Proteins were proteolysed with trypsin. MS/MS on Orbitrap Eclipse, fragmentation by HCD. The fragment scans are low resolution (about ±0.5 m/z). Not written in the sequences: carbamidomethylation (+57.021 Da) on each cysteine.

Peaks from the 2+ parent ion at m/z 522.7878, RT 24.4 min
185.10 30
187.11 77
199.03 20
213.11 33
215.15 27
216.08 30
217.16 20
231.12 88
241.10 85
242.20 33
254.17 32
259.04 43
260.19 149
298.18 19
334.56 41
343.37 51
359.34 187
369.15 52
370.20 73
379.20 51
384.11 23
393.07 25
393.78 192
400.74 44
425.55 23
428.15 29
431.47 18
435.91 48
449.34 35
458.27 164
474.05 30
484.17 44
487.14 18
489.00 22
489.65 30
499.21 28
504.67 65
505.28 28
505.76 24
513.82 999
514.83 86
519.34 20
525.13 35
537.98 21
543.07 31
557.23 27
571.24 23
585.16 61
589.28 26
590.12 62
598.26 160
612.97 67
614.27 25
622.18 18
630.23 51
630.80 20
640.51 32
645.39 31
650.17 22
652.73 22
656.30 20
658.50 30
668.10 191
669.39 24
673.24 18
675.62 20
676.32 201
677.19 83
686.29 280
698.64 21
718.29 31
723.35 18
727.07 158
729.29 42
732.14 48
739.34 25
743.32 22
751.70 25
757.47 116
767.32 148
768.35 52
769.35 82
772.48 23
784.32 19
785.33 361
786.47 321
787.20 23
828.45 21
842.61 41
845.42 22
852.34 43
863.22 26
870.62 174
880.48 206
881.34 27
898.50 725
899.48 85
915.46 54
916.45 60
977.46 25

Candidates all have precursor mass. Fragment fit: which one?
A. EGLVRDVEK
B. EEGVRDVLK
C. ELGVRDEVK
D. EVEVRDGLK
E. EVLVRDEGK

The peptide is EEGVRDVLK (B).

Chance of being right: 99%
Assignments:
* 513.82 = precursor-H2O++
* 898.50 = b8
* 785.33 = b7
* 786.47 = y7
* 686.29 = b6
* 880.48 = b8-H2O
* 393.78 = y7++
* 359.34 = y3
* 458.27 = y8++
* 260.19 = y2
* 767.32 = b7-H2O
* 231.12 = a2
* 241.10 = b2-H2O
* 899.48 = b8 iso1
* 769.35 = y7-NH3
* 915.46 = y8
* 259.04 = b2
* 571.24 = b5